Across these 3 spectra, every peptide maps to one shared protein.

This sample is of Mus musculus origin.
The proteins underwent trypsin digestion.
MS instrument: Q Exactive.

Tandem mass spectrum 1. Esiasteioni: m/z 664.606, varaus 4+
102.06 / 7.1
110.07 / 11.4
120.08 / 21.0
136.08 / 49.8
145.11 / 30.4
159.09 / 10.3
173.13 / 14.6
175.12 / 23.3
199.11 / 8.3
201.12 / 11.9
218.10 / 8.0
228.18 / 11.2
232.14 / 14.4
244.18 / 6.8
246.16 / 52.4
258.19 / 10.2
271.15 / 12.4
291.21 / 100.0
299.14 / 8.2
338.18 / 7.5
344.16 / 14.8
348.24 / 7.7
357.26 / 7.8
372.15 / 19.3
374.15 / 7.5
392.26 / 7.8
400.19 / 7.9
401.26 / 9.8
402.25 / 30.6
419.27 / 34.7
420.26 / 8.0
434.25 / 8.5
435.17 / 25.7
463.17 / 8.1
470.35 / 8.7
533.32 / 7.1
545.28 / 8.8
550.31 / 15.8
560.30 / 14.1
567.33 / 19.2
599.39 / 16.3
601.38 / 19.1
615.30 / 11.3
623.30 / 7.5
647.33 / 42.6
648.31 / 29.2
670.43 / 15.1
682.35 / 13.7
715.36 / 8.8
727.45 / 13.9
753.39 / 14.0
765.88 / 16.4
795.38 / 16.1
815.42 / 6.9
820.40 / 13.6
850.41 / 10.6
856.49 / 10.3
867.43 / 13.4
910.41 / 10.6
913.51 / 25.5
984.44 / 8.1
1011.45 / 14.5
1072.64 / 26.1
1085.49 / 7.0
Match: [iTRAQ4plex]-VLLEAGEGLVTVTPTTGSDGRPDAR
Assignment confidence: firm, 99%
Matched peaks: 102.06 = Imm-E, 145.11 = intact tag, 175.12 = y1, 244.18 = b1, 246.16 = y2, 344.16 = y3-NH3, 357.26 = b2, 470.35 = b3, 599.39 = b4, 615.30 = y12++, 670.43 = b5, 715.36 = y14++, 727.45 = b6, 765.88 = y15++, 815.42 = y16++, 856.49 = b7, 913.51 = b8

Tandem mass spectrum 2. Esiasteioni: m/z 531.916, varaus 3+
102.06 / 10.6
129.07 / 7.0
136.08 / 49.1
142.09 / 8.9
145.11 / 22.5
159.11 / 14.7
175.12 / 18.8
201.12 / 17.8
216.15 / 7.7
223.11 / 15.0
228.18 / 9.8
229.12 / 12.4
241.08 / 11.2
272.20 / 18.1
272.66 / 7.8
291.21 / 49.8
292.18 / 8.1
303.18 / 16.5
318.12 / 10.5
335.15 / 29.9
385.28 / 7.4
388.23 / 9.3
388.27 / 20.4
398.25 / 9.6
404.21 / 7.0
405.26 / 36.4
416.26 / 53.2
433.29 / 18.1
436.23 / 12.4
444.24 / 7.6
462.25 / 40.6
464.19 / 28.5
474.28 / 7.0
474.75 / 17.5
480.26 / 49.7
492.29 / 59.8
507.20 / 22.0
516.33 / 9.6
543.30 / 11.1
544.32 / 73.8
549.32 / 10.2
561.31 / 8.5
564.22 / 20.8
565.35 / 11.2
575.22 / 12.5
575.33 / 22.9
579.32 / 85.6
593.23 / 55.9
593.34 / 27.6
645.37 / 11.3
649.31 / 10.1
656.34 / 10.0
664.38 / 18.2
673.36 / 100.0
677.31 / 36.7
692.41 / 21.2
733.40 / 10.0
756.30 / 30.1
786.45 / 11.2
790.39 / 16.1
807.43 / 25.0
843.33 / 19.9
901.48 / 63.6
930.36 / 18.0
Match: [iTRAQ4plex]-FSTIASSYEEC[Carbamidomethyl]R
Assignment confidence: firm, 99%
Matched peaks: 102.06 = Imm-E, 136.08 = Imm-Y, 145.11 = intact tag, 175.12 = y1, 292.18 = b1, 318.12 = y2-NH3, 335.15 = y2, 462.25 = b3-H2O, 464.19 = y3, 480.26 = b3, 565.35 = a4, 575.22 = y4-H2O, 575.33 = b4-H2O, 593.23 = y4, 593.34 = b4, 664.38 = b5, 733.40 = b6-H2O, 756.30 = y5, 843.33 = y6, 930.36 = y7

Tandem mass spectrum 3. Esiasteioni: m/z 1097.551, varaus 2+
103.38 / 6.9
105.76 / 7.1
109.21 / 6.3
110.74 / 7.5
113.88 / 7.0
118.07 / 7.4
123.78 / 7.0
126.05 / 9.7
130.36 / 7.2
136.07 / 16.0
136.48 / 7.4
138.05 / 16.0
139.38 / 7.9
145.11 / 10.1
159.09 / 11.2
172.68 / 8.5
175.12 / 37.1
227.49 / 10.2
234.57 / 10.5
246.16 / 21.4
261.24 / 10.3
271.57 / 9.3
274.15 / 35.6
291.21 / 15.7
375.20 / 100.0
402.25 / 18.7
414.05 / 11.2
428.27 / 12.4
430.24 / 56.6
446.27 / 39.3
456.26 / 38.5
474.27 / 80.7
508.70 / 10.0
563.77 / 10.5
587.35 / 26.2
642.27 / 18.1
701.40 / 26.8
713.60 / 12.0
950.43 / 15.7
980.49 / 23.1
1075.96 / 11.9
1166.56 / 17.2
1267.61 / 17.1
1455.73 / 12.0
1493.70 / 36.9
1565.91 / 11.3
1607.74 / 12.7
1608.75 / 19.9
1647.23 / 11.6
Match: [iTRAQ4plex]-ETVINPETGEQIQSWYR
Assignment confidence: firm, 99%
Matched peaks: 136.07 = Imm-Y, 145.11 = intact tag, 159.09 = Imm-W, 175.12 = y1, 246.16 = a1, 274.15 = b1, 375.20 = b2, 446.27 = a3, 456.26 = b3-H2O, 474.27 = b3, 587.35 = b4, 642.27 = PETGEQ internal, 701.40 = b5, 980.49 = y7, 1166.56 = y9, 1267.61 = y10, 1493.70 = y12, 1607.74 = y13, 1608.75 = y13 iso1

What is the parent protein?
Dipeptidyl peptidase 3 (Dpp3, Q99KK7).

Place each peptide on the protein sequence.
ETVINPETGEQIQSWYR (474-490), FSTIASSYEECR (499-510), VLLEAGEGLVTVTPTTGSDGRPDAR (578-602).

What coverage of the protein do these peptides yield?
54 of 738 residues covered (7%).